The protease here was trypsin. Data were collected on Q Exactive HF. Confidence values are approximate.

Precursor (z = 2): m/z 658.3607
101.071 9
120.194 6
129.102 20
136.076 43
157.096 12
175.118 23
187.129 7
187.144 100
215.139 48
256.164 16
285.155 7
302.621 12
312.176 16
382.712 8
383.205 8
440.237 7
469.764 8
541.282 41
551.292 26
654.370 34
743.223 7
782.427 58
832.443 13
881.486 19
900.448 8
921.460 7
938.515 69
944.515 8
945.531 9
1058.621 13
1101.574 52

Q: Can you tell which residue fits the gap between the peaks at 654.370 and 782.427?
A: The distance between the peaks is 128.057, which fits the residue mass of glutamine (Q), 128.059.

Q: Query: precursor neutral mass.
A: In daltons, 1314.707, from (m/z − 1.00728) × 2.

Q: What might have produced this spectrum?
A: TLYGVQLTQHR
Estimated probability: 99%
Other candidates: -

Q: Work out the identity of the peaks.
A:
mz,ion
187.144,a2
938.515,y8
782.427,y6
1101.574,y9
215.139,b2
136.076,imm. Y
541.282,y4
654.370,y5
551.292,y9^2
175.118,y1
129.102,GV-28 internal
881.486,y7
312.176,y2
157.096,GV internal
101.071,imm. Q
469.764,y8^2
382.712,y6-18^2
383.205,y6-17^2
440.237,y3
285.155,GVQ internal

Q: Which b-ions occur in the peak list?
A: b2.

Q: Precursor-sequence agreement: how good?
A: Taking 658.3595 as the calculated m/z, the error equals +1.8 ppm.

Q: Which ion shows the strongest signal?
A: m/z: 187.144 | Ion: a2 | Description: the first 2 residues (TL), charge 1+, minus CO

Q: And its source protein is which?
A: MGS-like domain-containing protein (ASPBRDRAFT_44222, A0A1L9UI06), residues 379 to 389.